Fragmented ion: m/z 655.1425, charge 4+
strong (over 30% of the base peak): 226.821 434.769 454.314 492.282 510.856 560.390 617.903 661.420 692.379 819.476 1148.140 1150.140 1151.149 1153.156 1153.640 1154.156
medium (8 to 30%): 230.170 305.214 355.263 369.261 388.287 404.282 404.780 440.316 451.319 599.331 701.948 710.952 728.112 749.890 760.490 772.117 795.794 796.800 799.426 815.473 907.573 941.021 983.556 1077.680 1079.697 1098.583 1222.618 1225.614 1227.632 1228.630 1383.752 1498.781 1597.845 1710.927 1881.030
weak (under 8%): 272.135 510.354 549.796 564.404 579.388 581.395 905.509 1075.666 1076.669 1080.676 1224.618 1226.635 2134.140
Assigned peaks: 272.135: y2-NH3 | 305.214: tag ion | 369.261: b1^2 | 404.780: b2^2 | 434.769: y4^2 | 454.314: b3^2 | 492.282: y5^2 | 510.856: b4^2 | 549.796: y6^2 | 560.390: b5^2 | 599.331: y7^2 | 617.903: b6^2 | 661.420: b7^2 | 692.379: y9^2 | 701.948: b8-H2O^2 | 710.952: b8^2 | 728.112: b12^3 | 749.890: y10^2 | 760.490: b9^2 | 799.426: y11^2 | 905.509: y13^2 | 941.021: y14^2 | 983.556: y5 | 1098.583: y6 | 1383.752: y9 | 1498.781: y10 | 1597.845: y11 | 1710.927: y12 | 1881.030: y14
Match: [TMTpro]-K[TMTpro]AVLVDSVVDDK[TMTpro]FNR, 0.99
Modified residues: a TMTpro tag on the N-terminus, a TMTpro tag on K1 and a TMTpro tag on K12
Calculated mass: 2616.5421 Da
Precursor neutral mass: 2616.541 Da
Order not shown by the fragments: F13-R15

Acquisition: The sample material stems from Bdellovibrio bacteriovorus HD100. Recorded for this sample: strain: HD100 and K-12 MG1655; material: cell pellet; genotype: wild type; medium: Ca/HEPES buffer. The peptides result from digestion with trypsin. For these measurements the instrument was Orbitrap Fusion Lumos.